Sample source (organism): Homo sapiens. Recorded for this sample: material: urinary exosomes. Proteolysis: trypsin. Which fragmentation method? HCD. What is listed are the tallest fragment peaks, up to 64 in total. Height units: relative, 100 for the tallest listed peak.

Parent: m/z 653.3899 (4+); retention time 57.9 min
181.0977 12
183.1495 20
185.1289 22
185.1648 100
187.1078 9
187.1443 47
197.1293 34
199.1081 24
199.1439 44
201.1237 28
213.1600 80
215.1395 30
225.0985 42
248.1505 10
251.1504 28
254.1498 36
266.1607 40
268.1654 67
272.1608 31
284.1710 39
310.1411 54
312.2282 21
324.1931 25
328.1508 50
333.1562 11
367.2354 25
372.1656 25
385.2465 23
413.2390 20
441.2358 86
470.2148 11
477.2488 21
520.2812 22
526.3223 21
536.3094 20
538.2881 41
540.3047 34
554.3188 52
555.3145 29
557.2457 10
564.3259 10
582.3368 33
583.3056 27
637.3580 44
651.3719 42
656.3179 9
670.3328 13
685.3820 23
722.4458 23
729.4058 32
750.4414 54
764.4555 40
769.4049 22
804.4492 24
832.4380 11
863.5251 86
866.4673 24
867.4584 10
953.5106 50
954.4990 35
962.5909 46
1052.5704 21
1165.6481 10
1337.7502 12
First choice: VPLPTELLVIVVATLVSHFGQLHK
Probability correct: 0.99
Modifications: none; Error: -0.1 ppm; Matched intensity: 51%; Protein match: Sulfate anion transporter 1 (SLC26A1, Q9H2B4); Neutral mass: 2609.530 Da; Residues whose order the peaks leave open: V1-P2, L3-E6, I10-V12, A13-T14, G20-L22, H23-K24
Fragment matches:
181.0977 12 ?
183.1495 20 ?
185.1289 22 ?
185.1648 100 ?
187.1078 9 ?
187.1443 47 ?
197.1293 34 b2
199.1081 24 ?
199.1439 44 ?
201.1237 28 ?
213.1600 80 ?
215.1395 30 ?
225.0985 42 ?
248.1505 10 ?
251.1504 28 ?
254.1498 36 int VAT-H2O
266.1607 40 y2-H2O
268.1654 67 ?
272.1608 31 int VAT
284.1710 39 y2
310.1411 54 int PTE-H2O
312.2282 21 int VIV
324.1931 25 ?
328.1508 50 int PTE
333.1562 11 int FGQ
367.2354 25 ?
372.1656 25 int SHF
385.2465 23 int VATL
413.2390 20 ?
441.2358 86 int LPTE
470.2148 11 int HFGQ
477.2488 21 y8++
520.2812 22 ?
526.3223 21 ?
536.3094 20 ?
538.2881 41 int PLPTE
540.3047 34 ?
554.3188 52 int PTELL
555.3145 29 ?
557.2457 10 ?
564.3259 10 ?
582.3368 33 y5
583.3056 27 ?
637.3580 44 b6
651.3719 42 int PLPTEL
656.3179 9 ?
670.3328 13 ?
685.3820 23 ?
722.4458 23 a7
729.4058 32 y6
750.4414 54 b7
764.4555 40 ?
769.4049 22 ?
804.4492 24 ?
832.4380 11 ?
863.5251 86 b8
866.4673 24 y7
867.4584 10 ?
953.5106 50 y8
954.4990 35 ?
962.5909 46 b9
1052.5704 21 y9
1165.6481 10 y10
1337.7502 12 y12